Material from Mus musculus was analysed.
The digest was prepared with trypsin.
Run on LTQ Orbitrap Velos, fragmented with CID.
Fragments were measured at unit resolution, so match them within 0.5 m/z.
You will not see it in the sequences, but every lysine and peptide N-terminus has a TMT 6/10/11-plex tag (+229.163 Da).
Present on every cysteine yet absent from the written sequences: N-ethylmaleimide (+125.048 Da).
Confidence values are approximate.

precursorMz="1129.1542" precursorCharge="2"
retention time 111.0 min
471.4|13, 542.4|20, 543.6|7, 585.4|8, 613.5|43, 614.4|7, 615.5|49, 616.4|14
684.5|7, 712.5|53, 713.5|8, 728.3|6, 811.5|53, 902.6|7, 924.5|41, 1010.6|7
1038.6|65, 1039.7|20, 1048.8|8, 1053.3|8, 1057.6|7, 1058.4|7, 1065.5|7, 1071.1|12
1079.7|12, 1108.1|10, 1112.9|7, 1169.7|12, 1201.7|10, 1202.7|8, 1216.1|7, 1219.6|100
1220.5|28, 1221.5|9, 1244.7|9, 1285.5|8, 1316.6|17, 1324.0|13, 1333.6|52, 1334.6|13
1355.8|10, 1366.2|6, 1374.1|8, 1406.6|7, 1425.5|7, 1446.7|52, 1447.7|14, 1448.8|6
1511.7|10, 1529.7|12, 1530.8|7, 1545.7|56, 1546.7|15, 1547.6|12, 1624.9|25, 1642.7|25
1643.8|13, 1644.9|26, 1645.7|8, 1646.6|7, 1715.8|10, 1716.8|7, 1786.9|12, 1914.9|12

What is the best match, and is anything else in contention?
LQAAVVLNPGYSSIPPVFR
Assignment confidence: 0.99
Other candidates: none in contention

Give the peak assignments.
1219.6  y11
1038.6  b8
1545.7  y14
811.5  b6
712.5  b5
1446.7  y13
1333.6  y12
615.5  y5
613.5  b4
924.5  b7
1220.5  y11 13C
1644.9  y15
1642.7  b14
1624.9  b14-18
542.4  b3
1039.7  b8 13C
1316.6  y12-17
1546.7  y14 13C
616.4  y5 13C
1447.7  y13 13C
471.4  b2
1334.6  y12 13C
1643.8  b14 13C
1529.7  b13
1786.9  y17
1914.9  y18
1355.8  b11
1201.7  y11-18
1511.7  b13-18
1715.8  y16
1645.7  y15 13C
713.5  b5 13C
585.4  a4
614.4  b4 13C
1010.6  a8
1065.5  y9
902.6  y8
684.5  a5
1425.5  b12-17
1530.8  b13 13C
1716.8  y16 13C
728.3  y6

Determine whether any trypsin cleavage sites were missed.
No.

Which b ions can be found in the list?
b2, b3, b4, b5, b6, b7, b8, b11, b13 and b14.